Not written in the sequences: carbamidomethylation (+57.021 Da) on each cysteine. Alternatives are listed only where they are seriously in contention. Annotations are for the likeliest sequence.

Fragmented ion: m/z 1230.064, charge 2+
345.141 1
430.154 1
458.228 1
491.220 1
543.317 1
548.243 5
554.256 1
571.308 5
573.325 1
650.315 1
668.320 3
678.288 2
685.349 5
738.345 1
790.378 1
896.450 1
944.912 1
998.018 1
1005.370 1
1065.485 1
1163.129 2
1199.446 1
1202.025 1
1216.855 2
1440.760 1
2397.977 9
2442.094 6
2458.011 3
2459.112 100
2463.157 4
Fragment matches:
b4+	458.23
y4+	491.22
a5+	543.32
y5+	548.24
b5+	571.31
b6-NH3+	668.32
b6+	685.35
y7+	790.38
b8+	896.45
y16++	944.91
y18++	1065.49
parent+	2459.11
Suggested sequence: IESQLNPNYSFDNFLEGDSNR (probable)
Modifications: none | Monoisotopic mass: 2458.1037 Da | Share of listed intensity explained: 75% | Backbone bonds with an ion: 8 of 20 | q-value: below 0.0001 | Protein: Chromosomal replication initiator protein DnaA (dnaA, A0A1J7BZ45) | Stretches of unproven order: I1-S3, P7-N8, Y9-F14, L15-E16, D18-R21

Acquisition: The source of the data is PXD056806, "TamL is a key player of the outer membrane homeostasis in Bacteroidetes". The material is from Flavobacterium johnsoniae. Experimental condition: medium: CYE medium. The proteins had been digested by trypsin. Analysis was carried out on timsTOF Pro.